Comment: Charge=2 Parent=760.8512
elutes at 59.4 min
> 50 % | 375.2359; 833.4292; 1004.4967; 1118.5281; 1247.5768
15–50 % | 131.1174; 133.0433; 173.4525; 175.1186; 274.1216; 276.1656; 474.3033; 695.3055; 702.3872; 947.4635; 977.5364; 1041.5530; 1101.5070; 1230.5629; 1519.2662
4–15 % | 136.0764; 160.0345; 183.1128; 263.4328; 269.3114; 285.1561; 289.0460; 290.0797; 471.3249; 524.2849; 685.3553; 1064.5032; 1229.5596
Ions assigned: 175.1186 (y1 +R), 276.1656 (y2 +T), 375.2359 (y3 +V), 474.3033 (y4 +V), 702.3872 (y6 +NN), 833.4292 (y7 +M), 947.4635 (y8 +N), 1004.4967 (y9 +G), 1118.5281 (y10 +N), 1247.5768 (y11 +E), 274.1216 (b2 +LC(cam)), 685.3553 (y6-NH3), 1101.5070 (y10-NH3), 1229.5596 (y11-H2O), 1230.5629 (y11-NH3), 695.3055 (y12-H2O^2), 290.0797 (C(cam)E internal), 133.0433 (immonium C(cam))
What it could be:
  LC(cam)ENGNMNNVVTR 99%
Mods: carbamidomethylation on C2 | Theoretical neutral mass: 1519.6871 Da | Precursor mass error: +0.5 ppm | Cleavages seen: 10 of 12 | Source protein: Ubiquitin carboxyl-terminal hydrolase 15 (USP15, Q9Y4E8) | Species: Homo sapiens | Precursor neutral mass: 1519.688 Da

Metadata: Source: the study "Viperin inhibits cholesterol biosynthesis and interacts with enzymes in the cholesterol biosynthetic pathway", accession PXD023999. This one is from Homo sapiens. The study asks how the antiviral protein viperin affects cholesterol biosynthesis and which proteins it binds. FLAG-tagged viperin or empty vector was expressed in HEK293T cells, and anti-FLAG immunoprecipitates were analysed by label-free proteomics in triplicate to define the viperin interactome. The sample: strain: HEK293T; material: cells; genotype: 3x-FLAG-viperin overexpression; treatment: anti-FLAG pull-down; extract: anti-FLAG immunoprecipitation. Digestion was done with trypsin. Run on Orbitrap Fusion, fragmented with HCD.